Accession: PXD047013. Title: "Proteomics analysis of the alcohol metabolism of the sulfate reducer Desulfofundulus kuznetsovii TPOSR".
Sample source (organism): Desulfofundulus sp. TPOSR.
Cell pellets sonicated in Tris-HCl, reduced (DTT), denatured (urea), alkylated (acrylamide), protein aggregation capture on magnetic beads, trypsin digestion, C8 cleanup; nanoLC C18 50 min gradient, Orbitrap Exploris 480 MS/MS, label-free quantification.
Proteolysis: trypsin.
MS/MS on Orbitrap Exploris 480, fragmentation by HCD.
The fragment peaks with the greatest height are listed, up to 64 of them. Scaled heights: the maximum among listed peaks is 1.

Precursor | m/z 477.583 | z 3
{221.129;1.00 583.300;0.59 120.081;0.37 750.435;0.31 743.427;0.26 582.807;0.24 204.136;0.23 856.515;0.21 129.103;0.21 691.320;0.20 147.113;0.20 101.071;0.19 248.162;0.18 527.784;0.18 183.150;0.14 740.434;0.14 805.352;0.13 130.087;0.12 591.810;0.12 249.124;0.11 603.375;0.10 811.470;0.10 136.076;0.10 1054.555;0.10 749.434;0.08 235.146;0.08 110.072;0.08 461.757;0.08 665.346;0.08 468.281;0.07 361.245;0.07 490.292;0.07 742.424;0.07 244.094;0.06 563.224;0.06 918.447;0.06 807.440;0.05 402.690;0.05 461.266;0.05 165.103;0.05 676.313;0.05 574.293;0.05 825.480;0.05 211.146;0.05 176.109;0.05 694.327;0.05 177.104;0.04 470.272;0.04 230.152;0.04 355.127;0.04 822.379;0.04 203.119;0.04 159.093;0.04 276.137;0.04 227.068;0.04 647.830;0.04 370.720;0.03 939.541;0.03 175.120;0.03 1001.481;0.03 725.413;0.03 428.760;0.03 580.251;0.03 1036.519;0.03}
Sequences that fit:
1. TFQDQAHLEITK, 0.99
PTMs: none
Calculated monoisotopic mass: 1429.7201 Da
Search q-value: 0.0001
Residues whose order the peaks leave open: none
Peaks accounted for:
- y1 +K, 147.113
- y2 +T, 248.162
- y3 +I, 361.245
- y4 +E, 490.292
- y5 +L, 603.375
- y6 +H, 740.434
- y6^2, 370.720
- y7 +A, 811.470
- y8 +Q, 939.541
- y8^2, 470.272
- y9 +D, 1054.555
- y9^2, 527.784
- y10^2 +Q, 591.810
- y11^2 +F, 665.346
- b2 +TF, 249.124
- y1-H2O, 129.103
- y1-NH3, 130.087
- y2-H2O, 230.152
- y8-H2O^2, 461.266
- y8-NH3^2, 461.757
- y10-H2O^2, 582.807
- y10-NH3^2, 583.300
- a2, 221.129
- internal QD, 244.094
- internal FQ, 276.137
- imm(Q), 101.071
- imm(H), 110.072
- imm(F), 120.081